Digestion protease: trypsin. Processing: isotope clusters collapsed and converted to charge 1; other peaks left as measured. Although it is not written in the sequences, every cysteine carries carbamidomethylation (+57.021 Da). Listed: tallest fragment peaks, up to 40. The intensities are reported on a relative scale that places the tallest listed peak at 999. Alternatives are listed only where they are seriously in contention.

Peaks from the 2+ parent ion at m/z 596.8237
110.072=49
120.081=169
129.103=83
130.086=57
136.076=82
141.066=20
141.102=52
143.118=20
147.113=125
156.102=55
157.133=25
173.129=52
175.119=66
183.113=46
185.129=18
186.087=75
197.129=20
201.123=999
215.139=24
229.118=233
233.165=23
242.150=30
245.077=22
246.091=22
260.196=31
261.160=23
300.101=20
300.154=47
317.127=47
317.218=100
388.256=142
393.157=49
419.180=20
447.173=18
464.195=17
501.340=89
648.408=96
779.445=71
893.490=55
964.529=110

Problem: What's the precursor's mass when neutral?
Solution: 1191.633 Da, the result of (m/z minus 1.00728) times 2.

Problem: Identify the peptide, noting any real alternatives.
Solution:
1. DIANMFLAGIK | almost certain

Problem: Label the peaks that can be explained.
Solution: a2 at 201.12; b2 at 229.12; imm F at 120.08; y4 at 388.26; y1 at 147.11; y9 at 964.53; y3 at 317.22; y6 at 648.41; y5 at 501.34; y1-H2O at 129.10; int(AN) at 186.09; y7 at 779.45; y1-NH3 at 130.09; y8 at 893.49; int(NMF) at 393.16; b3 at 300.15; int(ANM) at 317.13; y2 at 260.20; int(LAG) at 242.15; int(IA-CO) at 157.13; int(FL-CO) at 233.17; int(FL) at 261.16; int(NM) at 246.09; int(IA) at 185.13; int(ANMF) at 464.20

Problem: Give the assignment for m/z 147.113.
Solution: m/z 147.113 is y1: the last residue (K), charge 1+.

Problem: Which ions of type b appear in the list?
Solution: b2 and b3.

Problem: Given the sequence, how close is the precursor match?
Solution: Taking 596.8234 as the calculated m/z, the error equals +0.6 ppm.

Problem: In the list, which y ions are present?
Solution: y1, y2, y3, y4, y5, y6, y7, y8 and y9.